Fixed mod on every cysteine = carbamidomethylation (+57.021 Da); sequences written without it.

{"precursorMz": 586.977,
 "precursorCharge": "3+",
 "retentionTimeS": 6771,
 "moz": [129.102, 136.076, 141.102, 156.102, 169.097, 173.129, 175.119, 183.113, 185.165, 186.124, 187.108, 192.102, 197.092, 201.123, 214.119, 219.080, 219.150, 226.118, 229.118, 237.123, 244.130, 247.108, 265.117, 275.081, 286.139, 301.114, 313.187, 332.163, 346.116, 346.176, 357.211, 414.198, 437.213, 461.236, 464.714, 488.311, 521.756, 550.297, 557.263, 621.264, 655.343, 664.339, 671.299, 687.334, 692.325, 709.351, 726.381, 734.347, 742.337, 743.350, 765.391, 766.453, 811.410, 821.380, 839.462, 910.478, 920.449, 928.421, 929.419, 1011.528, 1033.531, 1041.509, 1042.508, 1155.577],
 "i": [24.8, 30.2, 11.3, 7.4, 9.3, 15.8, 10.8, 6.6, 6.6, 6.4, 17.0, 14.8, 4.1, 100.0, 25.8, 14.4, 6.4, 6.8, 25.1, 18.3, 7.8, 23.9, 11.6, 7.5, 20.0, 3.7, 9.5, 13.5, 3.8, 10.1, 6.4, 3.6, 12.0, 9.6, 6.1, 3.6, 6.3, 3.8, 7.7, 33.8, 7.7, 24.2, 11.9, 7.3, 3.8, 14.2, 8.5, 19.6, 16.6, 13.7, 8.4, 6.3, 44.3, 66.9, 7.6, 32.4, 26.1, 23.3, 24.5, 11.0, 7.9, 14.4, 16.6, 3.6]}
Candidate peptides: {"VNVLNDALVSICNAEK": 0.90}
Mods: only the fixed ones
Formula: C74H127N21O26S
Matched intensity: 29%
Backbone bonds with an ion: 9 of 15
Protein match: 40S ribosomal protein S15a (NEMVEDRAFT_v1g159589, A7RJV0)
Location: 4-19
Organism: Nematostella vectensis
Measured neutral mass: 1757.909 Da
Marked peaks:
ion	m/z
y1-H2O	129.102
a2	186.124
b2-NH3	197.092
b2	214.119
int(NDA)	301.114
b3	313.187
int(CNA)	346.116
int(LNDA)	414.198
y4	461.236
y5	621.264
b6	655.343
b7-NH3	709.351
b7	726.381
y6	734.347
y7	821.380
b8	839.462
y8	920.449
y9	1033.531

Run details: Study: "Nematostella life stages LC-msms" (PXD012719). Material from Nematostella vectensis was analysed. Cleaved with trypsin. The instrument was Q Exactive, and the fragmentation method was HCD.